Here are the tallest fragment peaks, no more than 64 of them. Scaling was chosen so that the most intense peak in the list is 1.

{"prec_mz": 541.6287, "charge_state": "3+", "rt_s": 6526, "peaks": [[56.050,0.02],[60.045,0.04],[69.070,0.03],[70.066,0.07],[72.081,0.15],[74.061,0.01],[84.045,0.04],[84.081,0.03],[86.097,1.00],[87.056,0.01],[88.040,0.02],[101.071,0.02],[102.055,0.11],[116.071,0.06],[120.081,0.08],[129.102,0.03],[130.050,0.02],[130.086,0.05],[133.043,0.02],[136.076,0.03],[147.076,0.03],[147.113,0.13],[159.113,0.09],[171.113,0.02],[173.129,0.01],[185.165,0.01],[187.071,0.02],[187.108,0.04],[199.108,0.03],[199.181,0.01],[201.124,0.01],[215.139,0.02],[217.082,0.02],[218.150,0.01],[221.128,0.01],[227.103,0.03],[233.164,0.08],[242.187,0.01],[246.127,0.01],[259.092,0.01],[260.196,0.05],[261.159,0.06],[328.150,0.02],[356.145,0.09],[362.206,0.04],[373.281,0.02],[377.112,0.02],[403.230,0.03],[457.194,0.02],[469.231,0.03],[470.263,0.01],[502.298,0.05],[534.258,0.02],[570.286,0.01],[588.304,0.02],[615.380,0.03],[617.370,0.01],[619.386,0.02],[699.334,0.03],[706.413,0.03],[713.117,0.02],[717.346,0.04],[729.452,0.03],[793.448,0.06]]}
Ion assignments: 60.045 = Imm-S, 70.066 = Imm-P, 72.081 = Imm-V, 74.061 = y1++, 84.045 = Imm-E-H2O, 84.081 = Imm-K-NH3, 86.097 = Imm-L/I, 102.055 = Imm-E, 120.081 = Imm-F, 129.102 = y1-H2O+, 130.086 = y1-NH3+, 147.113 = y1+, 171.113 = int. TP-CO, 173.129 = int. IS-CO, 199.108 = int. TP, 201.124 = int. IS, 227.103 = int. PE, 233.164 = a2+, 242.187 = y2-H2O+, 259.092 = int. EE, 260.196 = y2+, 261.159 = b2+, 328.150 = int. TPE, 356.145 = int. PEE, 362.206 = b3+, 373.281 = y3+, 457.194 = int. TPEE, 469.231 = int. PEEI, 570.286 = b5-H2O+, 588.304 = b5+, 619.386 = y5+, 699.334 = b6-H2O+, 706.413 = y6+, 717.346 = b6+, 729.452 = y7-CH4SO+, 793.448 = y7+
Top candidate: IFTPEEISSM(+15.99)VLIK
Probability: 99%
PTMs: oxidation on M10; Theoretical neutral mass: 1621.8637 Da; Intensity explained: 79%; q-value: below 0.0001; Protein: Transcriptional coregulator SSA1 (SSA1, J9VZ70); Protein positions: 111-124; Organism: Cryptococcus neoformans; Observed mass: 1621.864 Da

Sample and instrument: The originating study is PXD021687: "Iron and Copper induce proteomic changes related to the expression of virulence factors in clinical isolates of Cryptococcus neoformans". The material is from Cryptococcus neoformans VNI. The study asks how combined iron and copper exposure changes the cytoplasmic proteome of two clinical isolates of Cryptococcus neoformans var. grubii VNI with high and low pathogenicity. Each isolate was grown in minimal medium with or without 50 µM iron plus 500 µM copper, in four biological replicates, and the conditions were compared by label-free quantitative proteomics. The proteins were cleaved with trypsin. Which instrument? Q Exactive HF.